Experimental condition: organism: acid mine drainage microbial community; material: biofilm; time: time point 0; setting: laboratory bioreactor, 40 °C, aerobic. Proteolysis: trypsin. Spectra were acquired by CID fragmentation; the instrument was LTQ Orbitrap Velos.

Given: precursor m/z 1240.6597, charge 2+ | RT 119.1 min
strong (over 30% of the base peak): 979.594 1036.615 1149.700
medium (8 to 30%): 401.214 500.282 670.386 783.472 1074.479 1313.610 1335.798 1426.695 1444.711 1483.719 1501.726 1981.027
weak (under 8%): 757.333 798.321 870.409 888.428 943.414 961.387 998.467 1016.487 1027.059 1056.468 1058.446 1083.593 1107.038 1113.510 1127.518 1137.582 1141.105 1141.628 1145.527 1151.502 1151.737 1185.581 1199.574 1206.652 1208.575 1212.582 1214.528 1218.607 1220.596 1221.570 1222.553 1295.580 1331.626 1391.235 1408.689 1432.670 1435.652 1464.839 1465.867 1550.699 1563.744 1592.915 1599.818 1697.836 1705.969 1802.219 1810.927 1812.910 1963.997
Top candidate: SLDSWWLQESVLGPVLGIVPER, probability 99%
PTMs: none
Error: -2.5 ppm
Share of listed intensity explained: 78%
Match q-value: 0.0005
Annotated peaks:
ion	m/z
y3	401.214
y4	500.282
y6	670.386
y7	783.472
y9	979.594
y10	1036.615
y11	1149.700
y13	1335.798
y14	1464.839
y15	1592.915
y16	1705.969
b7	888.428
b8	1016.487
b9	1145.527
b11	1331.626
b12	1444.711
b13	1501.726
b15	1697.836
b16	1810.927
b18	1981.027
b6-H2O	757.333
b7-H2O	870.409
b8-H2O	998.467
b9-H2O	1127.518
b11-H2O	1313.610
b12-H2O	1426.695
b13-H2O	1483.719
b18-NH3	1963.997